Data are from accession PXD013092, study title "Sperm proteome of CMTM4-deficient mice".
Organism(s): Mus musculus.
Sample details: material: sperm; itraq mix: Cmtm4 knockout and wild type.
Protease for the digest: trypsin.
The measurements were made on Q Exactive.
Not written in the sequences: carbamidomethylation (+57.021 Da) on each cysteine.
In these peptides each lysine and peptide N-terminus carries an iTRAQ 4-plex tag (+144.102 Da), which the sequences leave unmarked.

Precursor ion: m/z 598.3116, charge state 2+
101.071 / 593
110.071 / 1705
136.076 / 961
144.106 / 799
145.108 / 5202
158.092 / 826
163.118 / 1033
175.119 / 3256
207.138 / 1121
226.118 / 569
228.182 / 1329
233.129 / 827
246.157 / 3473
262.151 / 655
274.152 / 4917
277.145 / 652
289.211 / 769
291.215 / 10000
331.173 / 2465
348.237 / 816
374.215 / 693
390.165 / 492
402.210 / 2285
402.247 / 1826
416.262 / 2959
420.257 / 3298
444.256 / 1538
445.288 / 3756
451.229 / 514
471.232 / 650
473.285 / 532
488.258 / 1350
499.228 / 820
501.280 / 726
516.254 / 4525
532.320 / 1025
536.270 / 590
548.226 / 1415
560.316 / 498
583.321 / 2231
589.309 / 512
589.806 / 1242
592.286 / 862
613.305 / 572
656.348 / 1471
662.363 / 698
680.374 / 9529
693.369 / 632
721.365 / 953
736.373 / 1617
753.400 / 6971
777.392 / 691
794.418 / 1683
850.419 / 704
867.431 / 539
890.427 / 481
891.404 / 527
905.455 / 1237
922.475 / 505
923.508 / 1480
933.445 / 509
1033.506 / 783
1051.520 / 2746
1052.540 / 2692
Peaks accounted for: 291.22 [y1+ +K]; 420.26 [y2+ +E]; 583.32 [y3+ +Y]; 680.37 [y4+ +P]; 794.42 [y5+ +N]; 922.48 [y6+ +Q]; 274.15 [b1+ +E]; 402.21 [b2+ +Q]; 516.25 [b3+ +N]; 613.31 [b4+ +P]; 402.25 [y2-H2O+]; 662.36 [y4-H2O+]; 777.39 [y5-NH3+]; 905.46 [y6-NH3+]; 499.23 [b3-NH3+]; 246.16 [a1+]; 374.22 [a2+]; 488.26 [a3+]; 589.31 [p-H2O++]; 589.81 [p-NH3++]; 390.17 [internal-PYE]; 101.07 [immonium Q]; 136.08 [immonium Y]; 145.11 [whole tag]
Ranking:
1. EQNPYEK (prob. 99%)
Molecular formula: C47[13C]6H82N12[15N]2O17
Mass error: -3.2 ppm
Share of listed intensity explained: 52%
Bonds covered: 6 of 6
From protein: Pituitary tumor-transforming gene 1 protein-interacting protein (Pttg1ip, Q8R143)
Residues: 167-173
Protein's organism: Mus musculus
Precursor neutral mass: 1194.609 Da